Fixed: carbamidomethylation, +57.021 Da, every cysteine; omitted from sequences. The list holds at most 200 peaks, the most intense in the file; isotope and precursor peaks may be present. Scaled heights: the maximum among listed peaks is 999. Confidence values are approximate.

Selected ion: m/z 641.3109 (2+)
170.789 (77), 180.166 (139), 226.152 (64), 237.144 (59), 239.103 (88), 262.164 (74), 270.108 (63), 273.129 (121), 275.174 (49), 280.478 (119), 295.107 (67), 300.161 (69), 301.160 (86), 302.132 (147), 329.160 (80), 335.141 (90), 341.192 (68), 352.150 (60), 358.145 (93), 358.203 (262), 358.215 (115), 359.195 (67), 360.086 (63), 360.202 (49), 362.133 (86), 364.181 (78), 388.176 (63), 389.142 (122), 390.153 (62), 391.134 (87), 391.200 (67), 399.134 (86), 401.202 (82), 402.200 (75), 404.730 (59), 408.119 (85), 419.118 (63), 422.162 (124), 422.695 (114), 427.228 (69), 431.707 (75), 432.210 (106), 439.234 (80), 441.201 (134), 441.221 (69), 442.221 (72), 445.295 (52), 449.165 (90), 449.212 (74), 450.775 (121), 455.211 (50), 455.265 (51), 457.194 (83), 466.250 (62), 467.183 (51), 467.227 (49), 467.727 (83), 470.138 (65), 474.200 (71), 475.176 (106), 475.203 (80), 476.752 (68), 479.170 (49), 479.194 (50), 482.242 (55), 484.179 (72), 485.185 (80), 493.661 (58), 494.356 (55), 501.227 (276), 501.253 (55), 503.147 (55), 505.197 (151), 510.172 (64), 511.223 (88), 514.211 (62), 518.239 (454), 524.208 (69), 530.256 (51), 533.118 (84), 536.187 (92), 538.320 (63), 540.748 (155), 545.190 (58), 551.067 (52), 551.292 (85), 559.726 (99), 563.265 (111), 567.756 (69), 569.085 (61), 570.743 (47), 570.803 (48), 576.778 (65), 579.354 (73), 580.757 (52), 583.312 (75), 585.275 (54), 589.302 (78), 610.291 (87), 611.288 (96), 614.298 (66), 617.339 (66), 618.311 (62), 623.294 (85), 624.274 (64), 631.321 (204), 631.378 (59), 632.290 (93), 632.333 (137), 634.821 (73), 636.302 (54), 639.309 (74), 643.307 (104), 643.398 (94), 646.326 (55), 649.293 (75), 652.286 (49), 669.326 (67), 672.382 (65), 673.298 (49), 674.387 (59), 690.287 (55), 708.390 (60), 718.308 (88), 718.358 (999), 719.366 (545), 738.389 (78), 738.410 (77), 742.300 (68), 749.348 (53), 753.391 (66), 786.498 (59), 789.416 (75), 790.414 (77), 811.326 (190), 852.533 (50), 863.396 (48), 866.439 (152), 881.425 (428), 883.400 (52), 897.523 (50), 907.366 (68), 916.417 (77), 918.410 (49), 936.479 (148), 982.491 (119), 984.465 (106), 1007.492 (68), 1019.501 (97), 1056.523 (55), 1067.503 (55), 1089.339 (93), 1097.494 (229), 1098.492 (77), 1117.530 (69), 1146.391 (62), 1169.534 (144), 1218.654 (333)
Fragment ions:
300.161: b3
352.150: internal-TYS
358.203: y3
401.202: b4
432.210: y7-H2O^2
441.221: y7^2
518.239: y4
540.748: y9-NH3^2
614.298: y5-NH3
631.321: y5
718.358: y6
719.366: y6+i
863.396: y7-H2O
881.425: y7
1097.494: y9
1098.492: y9+i
Potential peptides:
* LADTYSICNPK - very high
Modifications: only the fixed ones
Chemical formula: C55H88N14O19S
Matched intensity: 25%
Cleavages seen: 7 of 10
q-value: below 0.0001
Stretches of unproven order: L1-A2, N9-K11

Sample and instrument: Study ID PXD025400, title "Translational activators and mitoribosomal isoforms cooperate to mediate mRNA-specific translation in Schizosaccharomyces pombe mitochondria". The biological source of the sample is Schizosaccharomyces pombe 927. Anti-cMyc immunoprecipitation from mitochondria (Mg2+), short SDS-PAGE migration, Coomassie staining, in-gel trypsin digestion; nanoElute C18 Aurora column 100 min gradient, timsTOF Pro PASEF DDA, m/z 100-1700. Sample conditions: material: mitochondria; extract: anti-cMyc immunoprecipitate. The protease used was trypsin. Measured on timsTOF Pro.